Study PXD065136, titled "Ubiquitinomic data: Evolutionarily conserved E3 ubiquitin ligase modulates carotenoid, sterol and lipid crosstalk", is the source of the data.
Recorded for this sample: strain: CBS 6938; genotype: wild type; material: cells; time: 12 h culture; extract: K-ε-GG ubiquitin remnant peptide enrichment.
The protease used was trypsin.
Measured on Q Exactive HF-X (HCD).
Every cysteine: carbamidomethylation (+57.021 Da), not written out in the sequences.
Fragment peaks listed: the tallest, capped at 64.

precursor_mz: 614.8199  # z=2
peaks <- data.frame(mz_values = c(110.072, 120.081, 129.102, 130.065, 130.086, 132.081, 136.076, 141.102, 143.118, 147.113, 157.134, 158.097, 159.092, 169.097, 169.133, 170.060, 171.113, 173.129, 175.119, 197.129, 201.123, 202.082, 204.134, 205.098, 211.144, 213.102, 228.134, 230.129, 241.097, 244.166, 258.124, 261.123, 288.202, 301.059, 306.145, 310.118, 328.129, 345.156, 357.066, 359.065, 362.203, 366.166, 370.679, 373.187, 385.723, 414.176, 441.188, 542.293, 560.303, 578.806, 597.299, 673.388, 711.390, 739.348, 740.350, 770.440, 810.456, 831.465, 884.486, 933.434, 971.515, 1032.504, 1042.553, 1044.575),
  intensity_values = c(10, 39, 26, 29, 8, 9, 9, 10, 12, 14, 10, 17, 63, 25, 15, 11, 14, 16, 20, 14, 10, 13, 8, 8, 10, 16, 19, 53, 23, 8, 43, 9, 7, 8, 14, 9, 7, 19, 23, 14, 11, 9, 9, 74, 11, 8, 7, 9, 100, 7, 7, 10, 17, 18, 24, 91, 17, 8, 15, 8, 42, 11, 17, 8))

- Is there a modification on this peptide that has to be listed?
  No, nothing to report.

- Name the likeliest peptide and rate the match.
  WASNPLPTSAGK
How sure: very strong

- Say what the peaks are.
  y1-H2O	129.102
y1-NH3	130.086
y1	147.113
imm. W	159.092
int SN	202.082
y2	204.134
int PL	211.144
a2	230.129
b2	258.124
b3	345.156
y4	362.203
y8++	385.723
b4-H2O	441.188
y6-H2O	542.293
y6	560.303
y7	673.388
y8	770.440
y9	884.486
y10	971.515
y11	1042.553

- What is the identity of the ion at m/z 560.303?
  Peak m/z 560.303 -> y6: the last 6 residues (PTSAGK), charge 1+.

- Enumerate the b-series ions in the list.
  b2 and b3.

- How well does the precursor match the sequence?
  m/z (calc) = 614.8197; error = +0.4 ppm.